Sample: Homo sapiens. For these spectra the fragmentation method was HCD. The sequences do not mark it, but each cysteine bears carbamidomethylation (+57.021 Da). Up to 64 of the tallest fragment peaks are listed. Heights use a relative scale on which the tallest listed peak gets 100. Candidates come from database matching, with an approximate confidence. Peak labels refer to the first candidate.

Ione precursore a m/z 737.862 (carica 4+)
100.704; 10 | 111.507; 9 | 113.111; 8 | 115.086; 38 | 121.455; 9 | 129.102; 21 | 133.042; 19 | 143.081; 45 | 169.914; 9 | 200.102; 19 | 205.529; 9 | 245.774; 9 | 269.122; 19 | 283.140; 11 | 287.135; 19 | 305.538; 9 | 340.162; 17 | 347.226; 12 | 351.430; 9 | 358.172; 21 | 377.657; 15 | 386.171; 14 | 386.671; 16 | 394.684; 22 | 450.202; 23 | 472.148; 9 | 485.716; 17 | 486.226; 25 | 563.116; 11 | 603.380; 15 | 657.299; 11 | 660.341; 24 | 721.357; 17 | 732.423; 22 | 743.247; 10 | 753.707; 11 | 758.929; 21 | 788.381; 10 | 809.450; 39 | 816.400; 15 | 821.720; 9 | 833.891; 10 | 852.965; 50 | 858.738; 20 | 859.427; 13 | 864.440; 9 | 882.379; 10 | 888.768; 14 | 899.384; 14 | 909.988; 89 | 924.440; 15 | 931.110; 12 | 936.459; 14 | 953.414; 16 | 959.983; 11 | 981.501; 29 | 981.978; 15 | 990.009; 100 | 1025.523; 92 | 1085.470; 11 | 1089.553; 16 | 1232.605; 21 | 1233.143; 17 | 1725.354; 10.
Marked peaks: 347.23 is y3 | 603.38 is y5 | 732.42 is y6 | 758.93 is y13++ | 809.45 is y14++ | 852.97 is y15++ | 909.99 is y16++ | 990.01 is y17++ | 660.34 is y17+++ | 1025.52 is y18++ | 1089.55 is y19++ | 864.44 is y23+++ | 143.08 is b2 | 200.10 is b3 | 287.14 is b4 | 358.17 is b5 | 486.23 is b6 | 657.30 is b8 | 899.38 is b10 | 981.50 is y17-NH3++ | 269.12 is b4-H2O | 340.16 is b5-H2O | 882.38 is b10-NH3 | 953.41 is b11-NH3 | 115.09 is a2 | 133.04 is immonium C(cam)
Leading candidate: AAGSAQGNNQACNSTSEVKDLLEQKSKL
Confidence in the match: 0.99
Other contenders: none close
Elemental formula: C119H202N38O47S
Calculated mass: 2947.4305 Da
Protein match: Cingulin-like protein 1 (CGNL1, Q0VF96)
Position in protein: 592-619